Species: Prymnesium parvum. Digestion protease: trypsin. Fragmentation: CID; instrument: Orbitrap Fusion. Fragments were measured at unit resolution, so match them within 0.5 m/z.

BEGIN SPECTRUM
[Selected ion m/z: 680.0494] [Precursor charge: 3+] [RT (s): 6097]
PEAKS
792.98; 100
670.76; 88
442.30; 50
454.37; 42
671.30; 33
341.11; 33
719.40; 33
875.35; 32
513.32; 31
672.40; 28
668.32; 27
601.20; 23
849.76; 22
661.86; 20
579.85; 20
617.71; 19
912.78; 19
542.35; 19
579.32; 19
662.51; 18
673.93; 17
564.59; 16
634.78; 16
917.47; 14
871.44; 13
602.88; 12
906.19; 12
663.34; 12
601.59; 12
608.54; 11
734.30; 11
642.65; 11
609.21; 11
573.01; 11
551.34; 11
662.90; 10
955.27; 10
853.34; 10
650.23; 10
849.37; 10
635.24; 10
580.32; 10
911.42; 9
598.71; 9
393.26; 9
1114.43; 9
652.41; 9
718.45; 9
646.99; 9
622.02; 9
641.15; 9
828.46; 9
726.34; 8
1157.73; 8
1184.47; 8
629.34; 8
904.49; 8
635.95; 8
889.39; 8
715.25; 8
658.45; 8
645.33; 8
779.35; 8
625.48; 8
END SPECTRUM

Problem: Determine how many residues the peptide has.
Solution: 20 residues long.

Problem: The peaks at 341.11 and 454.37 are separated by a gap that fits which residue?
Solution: The observed gap, 113.26, agrees with the residue mass of leucine or isoleucine (L/I), 113.08.

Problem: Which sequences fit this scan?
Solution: GAVLLFAPADGGVRPSELLR
Confidence: 99%

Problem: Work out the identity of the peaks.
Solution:
* 542.35 = y10++
* 635.24 = y12++
* 719.40 = y14++
* 792.98 = y15++
* 849.76 = y16++
* 906.19 = y17++
* 341.11 = b4
* 454.37 = b5
* 601.20 = b6